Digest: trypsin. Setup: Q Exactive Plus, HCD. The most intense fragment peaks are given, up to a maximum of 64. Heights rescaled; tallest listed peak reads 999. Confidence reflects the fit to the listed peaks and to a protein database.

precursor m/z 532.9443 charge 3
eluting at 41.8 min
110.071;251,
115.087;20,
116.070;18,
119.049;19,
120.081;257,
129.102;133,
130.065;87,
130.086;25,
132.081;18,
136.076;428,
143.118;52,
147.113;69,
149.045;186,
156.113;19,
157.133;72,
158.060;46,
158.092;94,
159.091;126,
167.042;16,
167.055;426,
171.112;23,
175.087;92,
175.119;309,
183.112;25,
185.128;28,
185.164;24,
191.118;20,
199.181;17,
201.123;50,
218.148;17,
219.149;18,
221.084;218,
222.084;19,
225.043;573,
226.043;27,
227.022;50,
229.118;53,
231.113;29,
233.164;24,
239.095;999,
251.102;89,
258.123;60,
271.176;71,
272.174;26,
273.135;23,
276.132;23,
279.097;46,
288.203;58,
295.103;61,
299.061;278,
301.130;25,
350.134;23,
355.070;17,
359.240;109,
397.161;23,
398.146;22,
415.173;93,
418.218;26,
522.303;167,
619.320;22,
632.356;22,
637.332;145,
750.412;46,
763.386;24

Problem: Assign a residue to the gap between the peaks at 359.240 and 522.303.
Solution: The observed gap, 163.063, agrees with the residue mass of tyrosine (Y), 163.063.

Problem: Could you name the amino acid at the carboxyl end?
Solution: R, arginine.

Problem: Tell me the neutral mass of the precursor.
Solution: In daltons, 1595.811, from (m/z − 1.00728) × 3.

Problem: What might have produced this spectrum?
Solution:
1. YNHYLGVLDYAIR (99%)

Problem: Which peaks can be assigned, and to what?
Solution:
| m/z | ion |
|---|---|
| 110.071 | immonium H |
| 136.076 | immonium Y |
| 158.092 | y1-NH3 |
| 175.119 | y1 |
| 271.176 | y2-NH3 |
| 288.203 | y2 |
| 350.134 | internal DYA |
| 359.240 | y3 |
| 397.161 | b3-H2O |
| 398.146 | b3-NH3 |
| 415.173 | b3 |
| 522.303 | y4 |
| 619.320 | y5-H2O |
| 637.332 | y5 |
| 750.412 | y6 |

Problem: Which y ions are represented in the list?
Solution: y1, y2, y3, y4, y5 and y6.

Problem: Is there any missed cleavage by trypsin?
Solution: It has none.